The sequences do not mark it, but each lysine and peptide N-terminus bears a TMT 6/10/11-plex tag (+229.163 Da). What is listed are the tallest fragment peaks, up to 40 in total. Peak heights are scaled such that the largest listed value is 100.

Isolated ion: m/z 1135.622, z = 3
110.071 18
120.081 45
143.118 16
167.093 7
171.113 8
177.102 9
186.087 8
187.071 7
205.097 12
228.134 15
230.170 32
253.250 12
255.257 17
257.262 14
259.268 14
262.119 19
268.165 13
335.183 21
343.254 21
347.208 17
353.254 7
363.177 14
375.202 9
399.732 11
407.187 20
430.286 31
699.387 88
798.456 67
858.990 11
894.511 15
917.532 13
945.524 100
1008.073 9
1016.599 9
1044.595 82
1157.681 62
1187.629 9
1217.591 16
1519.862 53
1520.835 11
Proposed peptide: LSPGDVFVIPAGHPVAINASSDLNLIGFGINA
ID confidence: fairly high
Modifications: only the fixed ones
Formula: C153[13C]4H247N38[15N]O45
Calculated mass: 3403.8343 Da
Intensity explained: 79%
Bonds covered: 9 of 31
Peptide ends: one end was not made by the enzyme
Stretches of unproven order: P3-D5, P10-H13, P14-D22, L23-A32
Peak labels: 343.254 (b1), 430.286 (b2), 699.387 (b5), 798.456 (b6), 945.524 (b7), 1044.595 (b8), 1157.681 (b9), 1519.862 (b13), 1187.629 (b22^2), 186.087 (y2-H2O), 187.071 (y2-NH3), 917.532 (a7), 1016.599 (a8), 143.118 (VA-CO internal), 171.113 (VA internal), 177.102 (GF-CO internal), 205.097 (GF internal), 228.134 (IN internal), 262.119 (GFG internal), 268.165 (PVA internal), 363.177 (PAGH internal), 375.202 (IGFG internal), 110.071 (immonium H), 120.081 (immonium F), 230.170 (cleaved tag)

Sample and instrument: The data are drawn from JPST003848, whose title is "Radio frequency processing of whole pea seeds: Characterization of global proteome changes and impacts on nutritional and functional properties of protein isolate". Biological source: Lathyrus oleraceus subsp. oleraceus. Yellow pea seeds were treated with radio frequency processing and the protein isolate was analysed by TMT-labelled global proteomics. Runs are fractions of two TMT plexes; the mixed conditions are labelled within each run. The sample: material: seed protein isolate. Enzyme used for proteolysis: trypsin. Instrument | Q Exactive.